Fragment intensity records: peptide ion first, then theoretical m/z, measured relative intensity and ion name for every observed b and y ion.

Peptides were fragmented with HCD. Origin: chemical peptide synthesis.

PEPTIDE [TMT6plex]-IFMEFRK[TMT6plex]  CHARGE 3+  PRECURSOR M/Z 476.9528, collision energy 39
* 340.226: 100 y3++
* 490.323: 96 b2
* 376.276: 82 y1
* 343.254: 77 b1
* 750.406: 61 b4
* 621.363: 56 b3
* 543.802: 30 y6++
* 1086.597: 9 y6
* 897.474: 8 b5
* 527.291: 5 b6++
* 679.445: 5 y3
* 939.528: 5 y5
* 266.692: 3 y2++
* 404.748: 3 y4++
* 470.268: 3 y5++
* 808.488: 3 y4

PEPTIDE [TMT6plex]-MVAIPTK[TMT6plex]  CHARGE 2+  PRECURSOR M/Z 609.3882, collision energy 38
* 574.376: 100 y3
* 531.316: 76 b3
* 361.211: 58 b1
* 460.279: 38 b2
* 644.400: 34 b4
* 376.276: 30 y1
* 687.460: 9 y4
* 758.497: 8 y5
* 477.323: 6 y2
* 857.566: 6 y6

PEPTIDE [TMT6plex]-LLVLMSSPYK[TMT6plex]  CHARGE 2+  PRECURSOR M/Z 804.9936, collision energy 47
* 343.254: 100 b1
* 456.338: 87 b2
* 555.407: 50 b3
* 376.276: 34 y1
* 636.392: 27 y3
* 668.491: 21 b4
* 723.424: 7 y4
* 539.339: 6 y2
* 799.531: 5 b5
* 810.456: 4 y5
* 886.563: 3 b6
* 941.496: 3 y6
* 1054.580: 1 y7

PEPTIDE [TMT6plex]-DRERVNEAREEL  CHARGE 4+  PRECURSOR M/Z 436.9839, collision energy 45
* 345.197: 100 b1
* 376.870: 84 b7+++
* 132.102: 78 y1
* 600.320: 66 b8++
* 251.153: 46 b2++
* 617.325: 43 y5
* 564.802: 42 b7++
* 400.549: 41 b8+++
* 262.819: 37 b4+++
* 443.259: 30 b5++
* 333.856: 26 b6+++
* 630.341: 24 b3
* 315.674: 20 b3++
* 500.280: 17 b6++
* 546.288: 16 y4
* 393.725: 13 b4++
* 746.368: 13 y6
* 860.411: 11 y7
* 558.294: 7 y9++
* 501.298: 5 b2
* 959.479: 5 y8

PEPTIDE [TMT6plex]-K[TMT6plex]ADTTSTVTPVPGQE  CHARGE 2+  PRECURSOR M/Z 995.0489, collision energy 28
* 430.193: 100 y4
* 780.456: 28 b11++
* 682.395: 20 b9++
* 1559.905: 15 b11
* 626.314: 13 y6
* 1363.783: 12 b9
* 631.871: 7 b8++
* 1262.736: 7 b8
* 727.362: 6 y7
* 276.119: 4 y2
* 333.140: 3 y3
* 730.922: 3 b10++
* 773.492: 3 b3
* 921.522: 3 b14++
* 582.337: 2 b7++
* 1163.667: 2 b7
* 587.428: 1 b1
* 828.982: 1 b12++
* 975.588: 1 b5

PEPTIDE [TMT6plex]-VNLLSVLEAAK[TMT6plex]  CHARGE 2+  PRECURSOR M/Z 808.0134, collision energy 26
* 946.577: 100 y7
* 669.450: 92 b4
* 760.477: 82 y5
* 376.276: 81 y1
* 518.350: 68 y3
* 1286.788: 67 y10
* 329.239: 65 b1
* 855.550: 57 b6
* 556.366: 54 b3
* 647.393: 53 y4
* 1059.661: 45 y8
* 447.313: 42 y2
* 1097.677: 41 b8
* 968.634: 40 b7
* 1239.751: 37 b10
* 443.282: 31 b2
* 756.482: 29 b5
* 859.545: 24 y6
* 1168.714: 24 b9
* 1172.745: 17 y9

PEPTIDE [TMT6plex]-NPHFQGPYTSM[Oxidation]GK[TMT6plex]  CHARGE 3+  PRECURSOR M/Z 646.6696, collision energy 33
* 455.740: 100 b6++
* 427.230: 85 b5++
* 433.297: 79 y2
* 289.666: 75 b3++
* 578.325: 75 b3
* 363.200: 49 b4++
* 667.365: 49 y4
* 344.213: 43 b1
* 585.798: 38 b8++
* 768.412: 32 y5
* 514.768: 30 y7++
* 725.393: 30 b4
* 580.333: 28 y3
* 853.452: 27 b5
* 504.267: 23 b7++
* 910.473: 22 b6
* 543.279: 16 y8++
* 376.276: 13 y1
* 441.266: 13 b2
* 1085.550: 12 y8
* 636.322: 9 b9++
* 290.670: 8 y3++
* 334.186: 7 y4++
* 931.476: 7 y6
* 1028.528: 7 y7
* 384.710: 5 y5++
* 679.838: 5 b10++
* 680.842: 3 y10++
* 466.241: 2 y6++
* 607.308: 2 y9++
* 753.356: 2 b11++
* 797.898: 2 y12++
* 1170.589: 2 b8
* 1213.608: 2 y9

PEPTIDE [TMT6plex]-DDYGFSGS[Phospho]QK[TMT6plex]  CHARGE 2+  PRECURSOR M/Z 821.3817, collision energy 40
* 460.224: 100 b2
* 376.276: 46 y1
* 345.197: 40 b1
* 680.309: 34 b4
* 623.287: 21 b3
* 827.377: 19 b5
* 504.334: 17 y2
* 914.409: 11 b6
* 971.431: 6 b7

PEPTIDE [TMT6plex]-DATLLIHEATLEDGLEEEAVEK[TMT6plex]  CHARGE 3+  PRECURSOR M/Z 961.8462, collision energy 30
* 561.821: 100 b8++
* 856.534: 97 b6
* 597.340: 75 b9++
* 743.450: 71 b5
* 1062.552: 60 y7
* 505.318: 59 y2
* 854.951: 56 b14++
* 826.441: 54 b13++
* 647.864: 53 b10++
* 497.300: 51 b7++
* 1232.657: 49 y9
* 675.424: 47 y4
* 933.509: 47 y6
* 768.927: 45 b12++
* 376.276: 43 y1
* 1347.684: 43 y10
* 804.466: 39 y5
* 604.387: 38 y3
* 1476.727: 37 y11
* 976.015: 32 b16++
* 630.366: 31 b4
* 911.493: 22 b15++
* 1105.057: 19 b18++
* 1040.536: 18 b17++
* 1140.576: 16 b19++
* 1589.811: 16 y12
* 993.593: 15 b7
* 1175.636: 14 y8
* 1690.858: 13 y13
* 704.406: 11 b11++
* 1761.896: 11 y14
* 1014.502: 10 y16++
* 1122.636: 9 b8
* 345.197: 8 b1
* 517.282: 8 b3
* 1193.673: 8 b9
* 845.933: 6 y13++
* 1190.110: 6 b20++
* 1234.652: 6 y20++
* 1890.938: 5 y15
* 1294.720: 4 b10
* 1254.631: 3 b21++
* 1071.044: 2 y17++
* 1407.804: 2 b11
* 1536.847: 2 b12

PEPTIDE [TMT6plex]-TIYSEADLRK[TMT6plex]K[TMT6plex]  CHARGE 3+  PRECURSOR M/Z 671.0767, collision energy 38
* 501.863: 100 y4++
* 1009.504: 23 b7
* 331.218: 11 b1
* 444.302: 8 b2
* 607.365: 8 b3
* 376.276: 7 y1
* 594.895: 6 y6++
* 841.006: 6 y10++
* 823.440: 5 b5
* 784.464: 4 y9++
* 659.416: 3 y7++
* 694.397: 3 b4
* 639.848: 2 b9++
* 702.932: 2 y8++
* 733.534: 2 y2
* 559.377: 1 y5++

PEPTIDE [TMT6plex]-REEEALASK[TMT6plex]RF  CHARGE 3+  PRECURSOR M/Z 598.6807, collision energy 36
* 511.321: 100 y7++
* 704.885: 89 y10++
* 736.927: 74 b9++
* 773.399: 74 b4
* 575.843: 55 y8++
* 479.264: 42 b6++
* 386.271: 40 b1
* 644.357: 38 b3
* 640.364: 33 y9++
* 422.722: 31 b5++
* 387.203: 23 b4++
* 837.514: 23 y5
* 844.436: 23 b5
* 166.086: 22 y1
* 514.782: 20 b7++
* 957.520: 16 b6
* 383.742: 13 y4++
* 322.187: 12 y2
* 558.298: 12 b8++
* 258.161: 8 b2++

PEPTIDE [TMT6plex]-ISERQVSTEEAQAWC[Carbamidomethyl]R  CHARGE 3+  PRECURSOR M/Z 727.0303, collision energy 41
* 175.119: 100 y1
* 694.865: 90 b10++
* 343.254: 59 b1
* 730.383: 55 b11++
* 358.219: 54 b4++
* 630.343: 52 b9++
* 791.362: 51 y6
* 794.412: 49 b12++
* 559.329: 45 b3
* 592.266: 37 y4
* 335.150: 33 y2
* 430.286: 33 b2
* 521.229: 29 y3
* 920.404: 28 y7
* 1237.527: 27 y10
* 720.325: 23 y5
* 715.430: 21 b4
* 1049.447: 19 y8
* 1150.495: 16 y9
* 422.248: 15 b5++
* 829.931: 15 b13++
* 810.881: 11 y13++
* 565.822: 10 b8++
* 1002.986: 10 b15++
* 515.298: 9 b7++
* 1336.595: 9 y11
* 918.918: 8 y15++
* 471.782: 6 b6++
* 1388.722: 6 b10
* 1259.679: 4 b9
* 1464.654: 4 y12

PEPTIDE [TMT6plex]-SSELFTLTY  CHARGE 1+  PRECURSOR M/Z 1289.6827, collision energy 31
* 894.477: 100 b6
* 646.361: 98 b4
* 793.429: 96 b5
* 533.277: 84 b3
* 1007.561: 46 b7
* 1108.609: 28 b8
* 317.202: 10 b1
* 404.234: 10 b2
* 283.129: 2 y2